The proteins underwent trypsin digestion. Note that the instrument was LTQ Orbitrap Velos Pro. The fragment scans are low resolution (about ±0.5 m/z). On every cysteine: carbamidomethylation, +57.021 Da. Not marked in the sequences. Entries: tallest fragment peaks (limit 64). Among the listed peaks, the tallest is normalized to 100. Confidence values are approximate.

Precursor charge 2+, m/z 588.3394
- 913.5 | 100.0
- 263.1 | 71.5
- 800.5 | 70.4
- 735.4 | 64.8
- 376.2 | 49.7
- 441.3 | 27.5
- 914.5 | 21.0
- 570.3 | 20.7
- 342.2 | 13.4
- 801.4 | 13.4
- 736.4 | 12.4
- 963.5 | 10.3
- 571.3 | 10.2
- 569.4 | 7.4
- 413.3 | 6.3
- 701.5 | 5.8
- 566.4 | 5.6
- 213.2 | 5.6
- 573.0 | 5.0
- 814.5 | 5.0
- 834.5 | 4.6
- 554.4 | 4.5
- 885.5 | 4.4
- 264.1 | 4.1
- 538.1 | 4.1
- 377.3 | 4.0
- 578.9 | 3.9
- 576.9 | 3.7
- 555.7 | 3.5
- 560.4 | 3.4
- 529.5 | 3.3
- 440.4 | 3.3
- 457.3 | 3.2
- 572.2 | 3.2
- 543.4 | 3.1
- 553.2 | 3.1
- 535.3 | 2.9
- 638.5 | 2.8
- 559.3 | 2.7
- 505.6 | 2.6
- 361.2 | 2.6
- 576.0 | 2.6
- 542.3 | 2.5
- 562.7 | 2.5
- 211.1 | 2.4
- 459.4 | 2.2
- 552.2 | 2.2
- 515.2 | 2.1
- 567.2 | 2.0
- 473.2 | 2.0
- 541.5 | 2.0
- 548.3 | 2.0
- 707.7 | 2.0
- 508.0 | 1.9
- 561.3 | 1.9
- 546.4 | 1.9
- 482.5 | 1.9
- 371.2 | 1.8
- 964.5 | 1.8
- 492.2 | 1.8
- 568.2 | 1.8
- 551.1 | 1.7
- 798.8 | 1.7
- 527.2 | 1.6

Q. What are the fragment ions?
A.
b2 213.2
y2 263.1
b3 342.2
y3 376.2
y3 M+1 377.3
a4 413.3
b4 441.3
y4-H2O 457.3
b6 701.5
y6 735.4
y6 M+1 736.4
b7 800.5
b7 M+1 801.4
y7 834.5
a8 885.5
b8 913.5
b8 M+1 914.5
y8 963.5
y8 M+1 964.5

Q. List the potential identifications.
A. VIEVPYVLPF (0.99)

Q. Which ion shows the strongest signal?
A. The signal at m/z 913.5 corresponds to b8, namely the first 8 residues (VIEVPYVL), charge 1+.